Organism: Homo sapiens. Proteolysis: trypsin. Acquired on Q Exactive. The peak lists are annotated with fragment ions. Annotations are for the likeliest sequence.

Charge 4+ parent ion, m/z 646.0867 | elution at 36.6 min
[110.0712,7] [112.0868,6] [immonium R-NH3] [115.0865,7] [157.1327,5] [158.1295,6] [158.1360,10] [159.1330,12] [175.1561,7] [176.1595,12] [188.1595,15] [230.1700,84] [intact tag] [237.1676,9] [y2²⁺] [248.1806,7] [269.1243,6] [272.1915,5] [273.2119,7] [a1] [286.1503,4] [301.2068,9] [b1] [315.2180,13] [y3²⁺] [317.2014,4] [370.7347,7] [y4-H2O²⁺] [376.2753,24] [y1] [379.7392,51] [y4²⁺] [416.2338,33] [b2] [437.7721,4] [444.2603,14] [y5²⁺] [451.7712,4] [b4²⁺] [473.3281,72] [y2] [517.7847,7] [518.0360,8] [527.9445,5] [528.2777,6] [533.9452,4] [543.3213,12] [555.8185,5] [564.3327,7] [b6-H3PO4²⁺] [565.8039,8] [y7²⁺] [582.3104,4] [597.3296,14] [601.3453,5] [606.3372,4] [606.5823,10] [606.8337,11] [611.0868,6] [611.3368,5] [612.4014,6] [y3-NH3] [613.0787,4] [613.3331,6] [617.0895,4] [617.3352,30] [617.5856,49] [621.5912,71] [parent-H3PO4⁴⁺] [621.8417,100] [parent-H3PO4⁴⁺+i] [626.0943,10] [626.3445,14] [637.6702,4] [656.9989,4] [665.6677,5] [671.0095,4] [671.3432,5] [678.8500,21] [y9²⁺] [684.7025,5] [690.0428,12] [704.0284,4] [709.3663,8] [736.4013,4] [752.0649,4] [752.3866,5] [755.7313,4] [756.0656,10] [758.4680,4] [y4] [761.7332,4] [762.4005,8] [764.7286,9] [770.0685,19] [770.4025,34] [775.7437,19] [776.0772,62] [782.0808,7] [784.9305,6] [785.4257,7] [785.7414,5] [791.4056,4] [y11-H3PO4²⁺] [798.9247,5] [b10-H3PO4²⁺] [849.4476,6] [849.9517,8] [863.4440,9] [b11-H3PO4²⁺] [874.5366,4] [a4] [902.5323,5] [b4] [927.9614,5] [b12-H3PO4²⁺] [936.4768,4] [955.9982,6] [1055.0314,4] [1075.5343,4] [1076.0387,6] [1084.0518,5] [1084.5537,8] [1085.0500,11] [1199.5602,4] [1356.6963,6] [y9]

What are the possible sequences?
{"[+229.1629]-ADK[+229.1629]ES[+79.9663]RPENEEERPK[+229.1629]": 0.99}

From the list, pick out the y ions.
y1, y2, y3, y4, y5, y7 and y9.

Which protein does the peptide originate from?
Protein XRP2 (RP2, O75695), residues 11 to 25.

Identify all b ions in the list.
b1, b2 and b4.